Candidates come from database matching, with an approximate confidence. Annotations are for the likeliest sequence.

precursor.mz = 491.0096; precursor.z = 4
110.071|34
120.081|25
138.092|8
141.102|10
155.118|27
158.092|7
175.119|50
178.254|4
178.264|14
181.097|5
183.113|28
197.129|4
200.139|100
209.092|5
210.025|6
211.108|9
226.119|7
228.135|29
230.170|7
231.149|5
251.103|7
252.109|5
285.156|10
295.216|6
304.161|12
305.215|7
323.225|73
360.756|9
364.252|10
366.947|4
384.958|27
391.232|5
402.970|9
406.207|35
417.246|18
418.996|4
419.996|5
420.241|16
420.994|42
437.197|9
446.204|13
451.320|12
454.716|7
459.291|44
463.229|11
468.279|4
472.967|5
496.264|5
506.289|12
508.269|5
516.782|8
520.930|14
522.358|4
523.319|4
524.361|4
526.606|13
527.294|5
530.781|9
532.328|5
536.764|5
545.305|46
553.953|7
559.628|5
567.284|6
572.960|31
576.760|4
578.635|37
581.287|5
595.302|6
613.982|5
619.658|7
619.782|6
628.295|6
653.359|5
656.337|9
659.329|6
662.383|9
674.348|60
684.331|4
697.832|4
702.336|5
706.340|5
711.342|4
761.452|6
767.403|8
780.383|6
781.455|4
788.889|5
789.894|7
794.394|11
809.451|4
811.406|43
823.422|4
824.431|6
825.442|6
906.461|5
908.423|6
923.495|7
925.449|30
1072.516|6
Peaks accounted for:
* 110.071 = Imm-H
* 120.081 = Imm-F
* 158.092 = y1-NH3+
* 175.119 = y1+
* 304.161 = y2+
* 305.215 = intact tag
* 406.207 = y6++
* 417.246 = y3+
* 454.716 = y7-NH3++
* 463.229 = y7++
* 527.294 = y4-H2O+
* 536.764 = y8++
* 545.305 = y4+
* 628.295 = y10-H2O++
* 656.337 = y5-H2O+
* 674.348 = y5+
* 706.340 = y12-H2O++
* 811.406 = y6+
* 908.423 = y7-NH3+
* 925.449 = y7+
* 1072.516 = y8+
Ranked matches: {"(+304.21)-NLGVSNFNHEQLER": 0.99}
PTMs: a TMTpro tag on the N-terminus | Theoretical neutral mass: 1960.0087 Da | Precursor mass error: +0.3 ppm | Explained intensity: 32% | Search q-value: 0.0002 | Precursor neutral mass: 1960.009 Da | Order not fixed by the main ion series: N1-N6

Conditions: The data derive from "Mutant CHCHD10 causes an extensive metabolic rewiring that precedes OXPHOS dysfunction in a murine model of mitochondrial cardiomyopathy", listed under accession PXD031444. Organism: Mus musculus. Sample conditions: material: heart. Proteins were cut into peptides with trypsin. Fragmentation by HCD; spectra measured on Orbitrap Fusion Lumos.